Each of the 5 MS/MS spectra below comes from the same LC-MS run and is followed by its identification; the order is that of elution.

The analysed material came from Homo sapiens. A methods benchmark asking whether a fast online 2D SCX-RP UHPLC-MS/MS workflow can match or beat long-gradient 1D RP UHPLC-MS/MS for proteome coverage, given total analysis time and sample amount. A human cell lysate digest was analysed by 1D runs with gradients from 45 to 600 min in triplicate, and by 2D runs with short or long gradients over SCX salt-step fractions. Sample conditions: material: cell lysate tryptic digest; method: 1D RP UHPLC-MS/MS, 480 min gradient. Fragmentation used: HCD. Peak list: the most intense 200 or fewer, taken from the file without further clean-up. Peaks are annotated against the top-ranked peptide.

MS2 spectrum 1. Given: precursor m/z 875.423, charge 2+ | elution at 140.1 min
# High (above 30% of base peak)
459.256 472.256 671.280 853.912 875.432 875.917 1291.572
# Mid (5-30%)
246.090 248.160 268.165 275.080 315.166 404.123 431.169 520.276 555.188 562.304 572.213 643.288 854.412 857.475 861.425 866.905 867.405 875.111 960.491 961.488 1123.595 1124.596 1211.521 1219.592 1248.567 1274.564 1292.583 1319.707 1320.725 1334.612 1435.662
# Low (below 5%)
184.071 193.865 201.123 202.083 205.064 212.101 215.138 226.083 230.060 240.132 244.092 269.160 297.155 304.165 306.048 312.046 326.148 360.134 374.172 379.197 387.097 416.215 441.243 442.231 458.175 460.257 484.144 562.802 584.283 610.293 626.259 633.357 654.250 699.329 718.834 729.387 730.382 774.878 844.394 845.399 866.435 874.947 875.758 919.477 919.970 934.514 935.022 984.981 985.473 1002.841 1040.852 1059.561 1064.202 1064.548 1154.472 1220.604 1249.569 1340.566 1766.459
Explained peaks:
y2+ +TK	248.160
y4+ +PN	459.256
y6+ +RD	730.382
y7+ +M	861.425
y8+ +V	960.491
y9+ +V	1059.561
y10+ +C[+57.0215]	1219.592
y10++	610.293
y11+ +D	1334.612
y12+ +T	1435.662
y13++ +L	774.878
b2+ +[+43.0058]-GT	202.083
b3+ +L	315.166
b4+ +T	416.215
b11+	1291.572
y4-H2O+	441.243
y4-NH3+	442.231
y7-NH3+	844.394
b2-H2O+	184.071
b3-H2O+	297.155
precursor-NH3++	866.905
y4+ 13C	460.257
y7-NH3+ 13C	845.399
precursor-NH3++ 13C	867.405
y8+ 13C	961.488
y10+ 13C	1220.604
b11+ 13C	1292.583
Leading candidate: [+43.0058]-GTLTDC[+57.0215]VVMRDPNTK
Match confidence: 0.99
Theoretical neutral mass: 1748.8186 Da

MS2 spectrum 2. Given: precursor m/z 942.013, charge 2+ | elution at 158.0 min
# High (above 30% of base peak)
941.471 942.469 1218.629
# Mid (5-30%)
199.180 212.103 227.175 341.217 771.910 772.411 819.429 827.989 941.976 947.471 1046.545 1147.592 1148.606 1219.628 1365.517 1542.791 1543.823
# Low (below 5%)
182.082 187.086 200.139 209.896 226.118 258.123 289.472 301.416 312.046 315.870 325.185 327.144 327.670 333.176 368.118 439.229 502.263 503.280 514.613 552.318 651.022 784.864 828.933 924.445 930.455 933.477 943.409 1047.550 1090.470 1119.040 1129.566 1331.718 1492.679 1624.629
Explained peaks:
y3+ +ADK	333.176
y5+ +GL	503.280
y8+ +TSQ	819.429
y9+ +Q	947.471
y10+ +V	1046.545
y11+ +T	1147.592
y12+ +A	1218.629
y13+ +I	1331.718
y15+ +PN	1542.791
y15++	771.910
y16++ +N	828.933
b2+ +LI	227.175
b3+ +N	341.217
b5+ +PN	552.318
y9-NH3+	930.455
y11-H2O+	1129.566
a2+	199.180
NP internal	212.103
INP internal	325.185
INPN internal	439.229
y15++ 13C	772.411
y10+ 13C	1047.550
y12+ 13C	1219.628
Leading candidate: LINPNIATVQTSQGLADK
Match confidence: 0.99
Theoretical neutral mass: 1882.0160 Da

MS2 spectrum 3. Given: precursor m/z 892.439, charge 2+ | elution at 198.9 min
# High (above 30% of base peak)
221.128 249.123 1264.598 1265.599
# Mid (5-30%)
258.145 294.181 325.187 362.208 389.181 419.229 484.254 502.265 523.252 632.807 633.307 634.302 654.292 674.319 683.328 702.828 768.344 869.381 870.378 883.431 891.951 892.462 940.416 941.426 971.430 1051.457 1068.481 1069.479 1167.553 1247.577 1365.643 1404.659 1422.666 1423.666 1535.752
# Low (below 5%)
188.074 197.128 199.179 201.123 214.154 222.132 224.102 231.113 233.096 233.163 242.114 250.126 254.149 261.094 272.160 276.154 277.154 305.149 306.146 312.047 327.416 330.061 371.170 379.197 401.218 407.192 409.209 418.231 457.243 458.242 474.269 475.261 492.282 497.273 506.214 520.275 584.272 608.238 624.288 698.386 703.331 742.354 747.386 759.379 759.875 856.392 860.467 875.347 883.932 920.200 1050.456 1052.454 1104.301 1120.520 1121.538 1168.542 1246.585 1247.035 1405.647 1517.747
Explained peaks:
y2+ +FK	294.181
y3+ +D	409.209
y4+ +N	523.252
y5+ +M	654.292
y6+ +N	768.344
y7+ +T	869.381
y8+ +A	940.416
y9+ +Q	1068.481
y10+ +V	1167.553
y10++	584.272
y11+ +P	1264.598
y11++	632.807
y12+ +T	1365.643
y12++	683.328
y13+ +G	1422.666
y14+ +I	1535.752
b2+ +TF	249.123
b3+ +I	362.208
b4+ +G	419.229
b5+ +T	520.275
y9-H2O+	1050.456
y9-NH3+	1051.457
y11-H2O+	1246.585
y11-NH3+	1247.577
y11-NH3++	624.288
y12-H2O++	674.319
y13-H2O+	1404.659
y13-H2O++	702.828
y14-H2O+	1517.747
y14-H2O++	759.379
b2-H2O+	231.113
b4-H2O+	401.218
b5-H2O+	502.265
b7-H2O+	698.386
a2+	221.128
a5+	492.282
precursor-H2O++	883.431
PV internal	197.128
IGT-H2O internal	254.149
IGT internal	272.160
PVQ internal	325.187
PVQAT internal	497.273
a2+ 13C	222.132
b2+ 13C	250.126
y11++ 13C	633.307
y13-H2O++ 13C	703.331
y14-H2O++ 13C	759.875
y7+ 13C	870.378
precursor-H2O++ 13C	883.932
y8+ 13C	941.426
y9-NH3+ 13C	1052.454
y9+ 13C	1069.479
y11+ 13C	1265.599
y13+ 13C	1423.666
Leading candidate: TFIGTPVQATNMNDFK
Match confidence: 0.99
Theoretical neutral mass: 1782.8611 Da

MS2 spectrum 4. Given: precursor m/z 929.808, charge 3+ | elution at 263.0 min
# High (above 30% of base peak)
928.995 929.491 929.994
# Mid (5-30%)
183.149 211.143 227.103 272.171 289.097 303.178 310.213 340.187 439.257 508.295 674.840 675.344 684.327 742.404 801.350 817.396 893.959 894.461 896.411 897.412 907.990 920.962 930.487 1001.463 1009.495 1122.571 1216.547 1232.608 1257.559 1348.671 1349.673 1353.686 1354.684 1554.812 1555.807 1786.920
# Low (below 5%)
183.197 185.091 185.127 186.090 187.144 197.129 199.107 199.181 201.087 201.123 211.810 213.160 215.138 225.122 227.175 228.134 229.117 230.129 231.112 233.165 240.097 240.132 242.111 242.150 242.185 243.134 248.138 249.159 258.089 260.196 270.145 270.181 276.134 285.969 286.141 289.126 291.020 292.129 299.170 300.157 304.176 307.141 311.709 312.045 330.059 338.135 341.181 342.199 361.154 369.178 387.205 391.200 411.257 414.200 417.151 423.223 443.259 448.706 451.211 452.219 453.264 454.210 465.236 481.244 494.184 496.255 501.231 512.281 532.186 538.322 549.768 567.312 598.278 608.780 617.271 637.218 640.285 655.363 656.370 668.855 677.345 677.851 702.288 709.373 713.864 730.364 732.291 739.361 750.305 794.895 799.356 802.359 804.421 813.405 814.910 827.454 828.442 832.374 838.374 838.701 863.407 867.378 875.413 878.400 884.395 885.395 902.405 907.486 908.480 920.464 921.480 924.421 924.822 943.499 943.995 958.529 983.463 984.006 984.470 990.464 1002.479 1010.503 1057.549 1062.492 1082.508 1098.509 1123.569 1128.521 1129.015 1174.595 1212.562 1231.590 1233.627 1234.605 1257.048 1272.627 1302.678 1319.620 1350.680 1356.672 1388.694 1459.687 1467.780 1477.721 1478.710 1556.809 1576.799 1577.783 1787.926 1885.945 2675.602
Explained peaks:
y2+ +LK	260.196
y4+ +HD	512.281
y6+ +GD	684.327
y7+ +D	799.356
y8+ +P	896.411
y8++	448.706
y9+ +L	1009.495
y10+ +I	1122.571
y12+ +PE	1348.671
y12++	674.840
y13+ +E	1477.721
y13++	739.361
y14+ +V	1576.799
y16+ +PI	1786.920
y16++	893.959
y17++ +V	943.499
b2+ +SI	201.123
b3+ +C[+57.0215]	361.154
b5+ +QQ	617.271
b6+ +N[+0.9840]	732.291
b8+ +GI	902.405
b9+ +V	1001.463
b10+ +P	1098.509
y2-H2O+	242.185
y8-H2O+	878.400
y11-H2O+	1233.627
y11-NH3+	1234.605
y13-H2O+	1459.687
y13-H2O++	730.364
b8-H2O+	884.395
b9-H2O+	983.463
GIV internal	270.181
N[+0.9840]GI internal	286.141
IVP internal	310.213
PEI internal	340.187
IVE internal	342.199
QN[+0.9840]GI internal	414.200
C[+57.0215]QQ internal	417.151
PIVE internal	439.257
PDGDHD internal	637.218
y12++ 13C	675.344
b8-H2O+ 13C	885.395
y16++ 13C	894.461
y8+ 13C	897.412
y17++ 13C	943.995
b9-H2O+ 13C	984.470
y9+ 13C	1010.503
y10+ 13C	1123.569
y12+ 13C	1349.673
y12+ 13C2	1350.680
y16+ 13C	1787.926
Leading candidate: SIC[+57.0215]QQN[+0.9840]GIVPIVEPEILPDGDHDLK
Match confidence: 0.85
Lower-ranked matches: SIC[+57.0215]QQ[+0.9840]NGIVPIVEPEILPDGDHDLK (0.05); SIC[+57.0215]Q[+0.9840]QNGIVPIVEPEILPDGDHDLK (0.05)
The peaks do not settle the modification site.
Theoretical neutral mass: 2786.3797 Da

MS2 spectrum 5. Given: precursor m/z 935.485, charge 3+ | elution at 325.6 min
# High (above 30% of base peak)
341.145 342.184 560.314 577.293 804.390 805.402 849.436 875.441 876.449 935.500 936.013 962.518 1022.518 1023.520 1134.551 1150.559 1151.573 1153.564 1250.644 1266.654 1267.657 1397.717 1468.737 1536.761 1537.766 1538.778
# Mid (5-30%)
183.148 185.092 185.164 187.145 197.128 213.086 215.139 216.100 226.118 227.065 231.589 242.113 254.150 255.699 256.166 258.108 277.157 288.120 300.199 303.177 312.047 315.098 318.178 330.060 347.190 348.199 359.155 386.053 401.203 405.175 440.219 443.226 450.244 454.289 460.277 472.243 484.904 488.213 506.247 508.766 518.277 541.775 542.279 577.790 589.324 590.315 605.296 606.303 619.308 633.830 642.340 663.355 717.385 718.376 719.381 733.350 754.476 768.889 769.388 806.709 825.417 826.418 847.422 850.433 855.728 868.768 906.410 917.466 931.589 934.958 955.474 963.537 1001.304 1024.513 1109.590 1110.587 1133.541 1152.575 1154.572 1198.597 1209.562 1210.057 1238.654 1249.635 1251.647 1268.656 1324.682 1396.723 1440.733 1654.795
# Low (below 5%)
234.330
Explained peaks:
y3+ +AEK	347.190
y4+ +L	460.277
y5+ +E	589.324
y6+ +Q	717.385
y8+ +AS	875.441
y9+ +F	1022.518
y10+ +Q	1150.559
y11+ +V	1249.635
y12+ +F	1396.723
b2+ +TL	215.139
y10-NH3+	1133.541
b2-H2O+	197.128
a2+	187.145
y8+ 13C	876.449
Leading candidate: TLPVDPEGKITGEAFVQFASQELAEK
Match confidence: 0.90
Theoretical neutral mass: 2803.4280 Da